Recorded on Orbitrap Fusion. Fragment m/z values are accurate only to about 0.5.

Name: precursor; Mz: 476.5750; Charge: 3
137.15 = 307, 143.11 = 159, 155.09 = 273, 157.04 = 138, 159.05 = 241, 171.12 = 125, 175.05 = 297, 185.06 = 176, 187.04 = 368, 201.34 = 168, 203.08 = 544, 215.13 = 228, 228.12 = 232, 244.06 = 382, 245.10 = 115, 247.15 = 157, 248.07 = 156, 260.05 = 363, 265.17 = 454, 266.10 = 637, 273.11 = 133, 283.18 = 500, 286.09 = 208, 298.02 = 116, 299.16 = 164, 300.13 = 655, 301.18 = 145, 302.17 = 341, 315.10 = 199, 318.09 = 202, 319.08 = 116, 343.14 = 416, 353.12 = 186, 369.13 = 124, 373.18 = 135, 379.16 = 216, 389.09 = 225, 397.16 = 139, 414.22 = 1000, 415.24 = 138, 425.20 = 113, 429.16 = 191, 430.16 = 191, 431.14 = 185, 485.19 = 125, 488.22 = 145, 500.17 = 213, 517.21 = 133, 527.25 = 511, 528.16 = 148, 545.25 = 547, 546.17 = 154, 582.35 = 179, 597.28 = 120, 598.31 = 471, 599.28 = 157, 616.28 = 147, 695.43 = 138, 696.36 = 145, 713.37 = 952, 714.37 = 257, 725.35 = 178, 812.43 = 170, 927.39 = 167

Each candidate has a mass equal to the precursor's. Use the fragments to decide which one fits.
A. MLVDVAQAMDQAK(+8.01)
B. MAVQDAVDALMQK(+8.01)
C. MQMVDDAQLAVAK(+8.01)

Choice B, MAVQDAVDALMQK(+8.01). Matched b and y ions by option: 3 for A, 14 for B and 3 for C.

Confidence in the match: confident, 99%
What each peak is: 155.09 = y1, 283.18 = y2, 414.22 = y3, 527.25 = y4, 598.31 = y5, 713.37 = y6, 812.43 = y7, 203.08 = b2, 302.17 = b3, 430.16 = b4, 545.25 = b5, 616.28 = b6, 137.15 = y1-H2O, 265.17 = y2-H2O, 397.16 = y3-NH3, 696.36 = y6-NH3, 185.06 = b2-H2O, 175.05 = a2, 517.21 = a5, 415.24 = y3 iso1, 546.17 = b5 iso1, 599.28 = y5 iso1, 714.37 = y6 iso1